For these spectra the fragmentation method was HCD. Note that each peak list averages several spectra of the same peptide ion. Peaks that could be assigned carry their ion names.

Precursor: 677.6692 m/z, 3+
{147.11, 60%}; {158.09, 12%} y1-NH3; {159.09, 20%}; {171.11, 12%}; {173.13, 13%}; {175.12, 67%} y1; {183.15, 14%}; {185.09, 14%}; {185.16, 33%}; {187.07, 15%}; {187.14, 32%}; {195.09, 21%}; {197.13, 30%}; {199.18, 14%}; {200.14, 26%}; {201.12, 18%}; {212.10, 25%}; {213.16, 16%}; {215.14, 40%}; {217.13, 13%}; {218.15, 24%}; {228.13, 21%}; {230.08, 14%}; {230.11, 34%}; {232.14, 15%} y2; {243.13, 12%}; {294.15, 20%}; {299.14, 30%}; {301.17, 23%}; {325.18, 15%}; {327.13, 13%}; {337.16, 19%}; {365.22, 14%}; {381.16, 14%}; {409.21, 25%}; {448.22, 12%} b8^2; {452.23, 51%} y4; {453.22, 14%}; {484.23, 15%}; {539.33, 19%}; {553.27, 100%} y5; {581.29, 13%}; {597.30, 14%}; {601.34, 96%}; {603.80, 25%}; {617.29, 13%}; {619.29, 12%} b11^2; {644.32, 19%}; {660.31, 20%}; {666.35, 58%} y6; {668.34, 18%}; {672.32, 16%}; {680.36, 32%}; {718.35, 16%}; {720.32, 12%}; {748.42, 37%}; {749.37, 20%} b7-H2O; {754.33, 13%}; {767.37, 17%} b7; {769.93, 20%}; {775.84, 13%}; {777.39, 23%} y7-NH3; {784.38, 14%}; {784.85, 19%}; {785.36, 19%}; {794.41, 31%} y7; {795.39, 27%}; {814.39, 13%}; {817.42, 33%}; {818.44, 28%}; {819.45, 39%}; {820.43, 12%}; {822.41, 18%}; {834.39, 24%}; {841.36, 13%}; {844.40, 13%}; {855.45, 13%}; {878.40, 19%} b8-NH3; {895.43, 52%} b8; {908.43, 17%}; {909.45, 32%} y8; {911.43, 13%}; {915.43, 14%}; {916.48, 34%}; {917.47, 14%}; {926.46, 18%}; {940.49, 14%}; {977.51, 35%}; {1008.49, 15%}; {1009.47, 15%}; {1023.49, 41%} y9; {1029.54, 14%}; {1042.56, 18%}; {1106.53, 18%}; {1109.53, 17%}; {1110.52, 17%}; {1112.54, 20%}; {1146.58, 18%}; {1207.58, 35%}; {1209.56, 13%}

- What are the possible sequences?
  1. FGFKGETQINDQLTGYGR 99%

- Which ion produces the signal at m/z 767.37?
  Ion: b7. m/z: 767.37. Corresponds to the first 7 residues (FGFKGET), charge 1+.

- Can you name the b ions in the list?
  b7, b8 and b11.